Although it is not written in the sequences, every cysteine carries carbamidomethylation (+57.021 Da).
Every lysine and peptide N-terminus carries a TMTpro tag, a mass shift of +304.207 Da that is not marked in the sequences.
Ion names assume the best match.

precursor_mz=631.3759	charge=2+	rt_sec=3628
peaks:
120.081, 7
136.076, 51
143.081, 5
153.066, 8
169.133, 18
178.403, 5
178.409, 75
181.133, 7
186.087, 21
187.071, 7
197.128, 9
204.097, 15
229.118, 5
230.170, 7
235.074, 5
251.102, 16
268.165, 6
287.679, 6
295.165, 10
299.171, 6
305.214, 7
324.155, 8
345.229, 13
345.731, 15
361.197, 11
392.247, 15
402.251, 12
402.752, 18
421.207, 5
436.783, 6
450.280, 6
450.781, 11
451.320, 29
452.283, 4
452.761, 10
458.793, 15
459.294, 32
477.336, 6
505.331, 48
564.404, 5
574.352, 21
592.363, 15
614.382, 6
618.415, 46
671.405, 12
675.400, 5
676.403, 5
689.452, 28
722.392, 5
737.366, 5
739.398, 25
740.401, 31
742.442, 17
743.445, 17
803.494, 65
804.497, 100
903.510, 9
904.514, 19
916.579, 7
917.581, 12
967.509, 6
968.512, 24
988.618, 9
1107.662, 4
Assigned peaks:
y2 204.097
b1 392.247
b2 505.331
b3 618.415
b4 689.452
b5 803.494
b6 916.579
y2-H2O 186.087
y2-NH3 187.071
a2 477.336
int. IAN 299.171
whole tag 305.214
Candidate: SLIANLAAAN
P(correct): 99%
Formula: C49[13C]7H97N13[15N]2O17
Monoisotopic mass: 1260.7362 Da
Precursor error: +0.8 ppm
Intensity explained: 26%
Cleavages seen: 7 of 9
Neutral mass: 1260.737 Da
Specificity: one end was not made by the enzyme
Order not shown by the fragments: A9-N10

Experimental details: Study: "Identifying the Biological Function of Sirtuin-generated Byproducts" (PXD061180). The analysed material came from Homo sapiens. Sample details: strain: HCT116; material: cell lysate; extract: soluble fraction after 48-58 °C heat gradient; multiplexed treatments: water control, O-acetyl-ADP-ribose, ADP-ribose, nicotinamide, NAD, AMP (1 mM each). Proteolysis was carried out with trypsin. Instrument and fragmentation method: Orbitrap Fusion Lumos, HCD.